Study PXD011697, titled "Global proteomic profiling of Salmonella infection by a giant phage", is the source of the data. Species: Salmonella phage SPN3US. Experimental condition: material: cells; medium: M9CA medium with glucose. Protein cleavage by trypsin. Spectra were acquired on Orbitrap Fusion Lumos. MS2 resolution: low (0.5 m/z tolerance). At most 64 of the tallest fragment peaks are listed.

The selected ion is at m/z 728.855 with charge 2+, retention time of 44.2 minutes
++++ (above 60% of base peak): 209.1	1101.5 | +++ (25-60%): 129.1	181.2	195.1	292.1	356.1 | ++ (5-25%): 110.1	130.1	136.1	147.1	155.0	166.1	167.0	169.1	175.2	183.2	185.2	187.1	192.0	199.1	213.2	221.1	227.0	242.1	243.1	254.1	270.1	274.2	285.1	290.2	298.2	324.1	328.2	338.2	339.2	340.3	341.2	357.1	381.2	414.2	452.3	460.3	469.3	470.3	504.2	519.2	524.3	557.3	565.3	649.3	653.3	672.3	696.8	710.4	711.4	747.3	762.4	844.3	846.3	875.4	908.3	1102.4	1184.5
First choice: AHM[+15.9949]PEILQW[+31.9898]QR
Confidence: fairly high
Modifications: oxidation on M3 and dioxidation on W9
Theoretical neutral mass: 1455.6929 Da
Bonds covered: 6 of 10
Measured neutral mass: 1455.695 Da
Order not shown by the fragments: A1-H2, P4-E5, Q8-Q10
Identified fragments:
  110.1 immonium H
  175.2 y1
  181.2 a2
  209.1 b2
  285.1 y2-H2O
  292.1 b5^2+
  328.2 a3
  356.1 b3
  504.2 y3-NH3
  649.3 y4
  762.4 y5
  875.4 y6
  1101.5 y8
  1102.4 y8 isotope